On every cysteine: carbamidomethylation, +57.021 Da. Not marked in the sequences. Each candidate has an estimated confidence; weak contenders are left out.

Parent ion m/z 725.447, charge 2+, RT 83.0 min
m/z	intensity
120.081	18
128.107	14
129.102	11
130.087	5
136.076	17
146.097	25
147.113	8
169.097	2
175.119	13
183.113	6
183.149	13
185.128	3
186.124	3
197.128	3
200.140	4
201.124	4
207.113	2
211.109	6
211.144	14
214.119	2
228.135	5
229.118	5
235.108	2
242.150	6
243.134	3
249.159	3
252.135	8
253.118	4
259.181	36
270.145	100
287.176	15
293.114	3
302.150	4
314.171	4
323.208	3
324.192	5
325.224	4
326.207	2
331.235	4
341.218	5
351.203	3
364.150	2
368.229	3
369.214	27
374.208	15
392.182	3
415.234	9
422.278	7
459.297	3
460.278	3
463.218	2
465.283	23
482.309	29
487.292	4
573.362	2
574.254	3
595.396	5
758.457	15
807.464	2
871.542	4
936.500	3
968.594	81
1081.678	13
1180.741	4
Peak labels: 175.119 y1; 482.309 y4; 595.396 y5; 758.457 y6; 871.542 y7; 1081.678 y9; 1180.741 y10; 270.145 b2; 369.214 b3; 368.229 y3-NH3; 465.283 y4-NH3; 252.135 b2-H2O; 253.118 b2-NH3; 351.203 b3-H2O; 128.107 a1; 242.150 a2; 341.218 a3; 183.149 int(LP-CO); 186.124 int(NV-CO); 211.144 int(LP); 214.119 int(NV); 374.208 int(PIY); 487.292 int(LPIY); 136.076 immonium Y
Best match: [Acetyl]-LNVLPIYIPPLR (75%)
Measured neutral mass: 1448.879 Da

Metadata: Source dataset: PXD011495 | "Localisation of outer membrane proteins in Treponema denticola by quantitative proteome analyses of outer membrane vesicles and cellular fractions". The biological source of the sample is Treponema denticola ATCC 35405. Experimental condition: strain: ATCC 35405. The protease here was trypsin. The instrument was Q Exactive, and the fragmentation method was HCD.